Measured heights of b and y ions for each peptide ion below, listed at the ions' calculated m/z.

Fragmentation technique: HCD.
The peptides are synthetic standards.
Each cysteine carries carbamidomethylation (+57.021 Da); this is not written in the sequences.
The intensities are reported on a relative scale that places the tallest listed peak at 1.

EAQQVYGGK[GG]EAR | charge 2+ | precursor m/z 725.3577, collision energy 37
175.119 (0.07) y1
201.087 (0.02) b2
246.156 (0.11) y2
329.146 (0.08) b3
375.199 (0.03) y3
447.725 (0.02) y7²⁺
457.204 (0.07) b4
538.262 (0.03) b9²⁺
556.273 (0.02) b5
617.337 (0.03) y4
674.358 (0.11) y5
731.379 (0.49) y6
894.443 (1.00) y7
993.511 (0.39) y8
1121.570 (0.21) y9
1249.628 (0.02) y10

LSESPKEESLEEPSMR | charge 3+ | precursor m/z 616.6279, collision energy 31
175.119 (0.10) y1
201.123 (0.19) b2
245.626 (0.26) y4²⁺
306.159 (0.03) y2
330.166 (0.02) b3
393.191 (0.10) y3
417.198 (0.04) b4
490.244 (1.00) y4
494.235 (0.03) b9²⁺
615.298 (0.03) b11²⁺
619.287 (0.41) y5
667.816 (0.05) y11²⁺
716.343 (0.27) y12²⁺
748.329 (0.54) y6
759.859 (0.17) y13²⁺
771.388 (0.06) b7
824.380 (0.13) y14²⁺
861.413 (0.07) y7
867.896 (0.35) y15²⁺
900.431 (0.11) b8
948.445 (0.07) y8
987.463 (0.24) b9
1077.488 (0.05) y9
1100.547 (0.09) b10
1206.531 (0.06) y10
1229.590 (0.04) b11
1358.632 (0.02) b12

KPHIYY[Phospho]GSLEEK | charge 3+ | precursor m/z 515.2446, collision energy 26
147.113 (0.13) y1
226.155 (0.38) b2
259.645 (0.02) y4²⁺
276.155 (0.31) y2
303.161 (0.03) y5²⁺
320.184 (0.14) b5²⁺
331.671 (0.01) y6²⁺
363.214 (0.13) b3
405.198 (0.13) y3
441.699 (0.32) b6²⁺
453.186 (0.05) y7²⁺
470.210 (0.12) b7²⁺
476.298 (0.30) b4
513.726 (0.13) b8²⁺
518.282 (0.17) y4
534.718 (0.49) y8²⁺
570.268 (0.06) b9²⁺
591.260 (0.15) y9²⁺
605.314 (0.16) y5
634.789 (0.14) b10²⁺
639.361 (0.16) b5
659.789 (0.54) y10²⁺
662.336 (0.54) y6
699.310 (0.10) b11²⁺
708.316 (1.00) y11²⁺
882.391 (0.02) b6
905.365 (0.48) y7
939.412 (0.04) b7
1026.444 (0.10) b8
1068.429 (0.15) y8
1139.529 (0.05) b9
1181.513 (0.09) y9

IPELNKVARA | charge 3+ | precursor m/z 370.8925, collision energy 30
208.634 (0.03) y4²⁺
211.144 (0.02) b2
246.156 (0.06) y2
272.682 (0.02) y5²⁺
317.193 (0.36) y3
329.703 (0.08) y6²⁺
340.187 (0.14) b3
386.245 (0.18) y7²⁺
416.262 (0.46) y4
450.767 (0.26) y8²⁺
499.293 (1.00) y9²⁺
544.357 (0.22) y5
658.399 (0.39) y6
771.484 (0.45) y7
900.526 (0.21) y8

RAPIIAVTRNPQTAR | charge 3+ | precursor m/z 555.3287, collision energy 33
175.119 (1.00) y1
228.146 (0.20) b2
246.156 (0.08) y2
276.187 (0.07) b5²⁺
286.661 (0.18) y5²⁺
311.705 (0.19) b6²⁺
343.683 (0.03) y6²⁺
347.204 (0.08) y3
361.240 (0.04) b7²⁺
411.763 (0.06) b8²⁺
421.733 (0.05) y7²⁺
438.282 (0.44) b4
472.257 (0.04) y8²⁺
475.262 (0.05) y4
489.814 (0.50) b9²⁺
521.791 (0.06) y9²⁺
546.835 (0.61) b10²⁺
551.366 (0.46) b5
557.310 (0.19) y10²⁺
572.315 (0.77) y5
613.852 (0.28) y11²⁺
622.404 (0.60) b6
659.391 (0.27) b12²⁺
670.394 (0.09) y12²⁺
686.358 (0.47) y6
709.915 (0.25) b13²⁺
718.920 (1.00) y13²⁺
721.472 (0.21) b7
745.434 (0.53) b14²⁺
754.439 (0.80) y14²⁺
822.520 (0.04) b8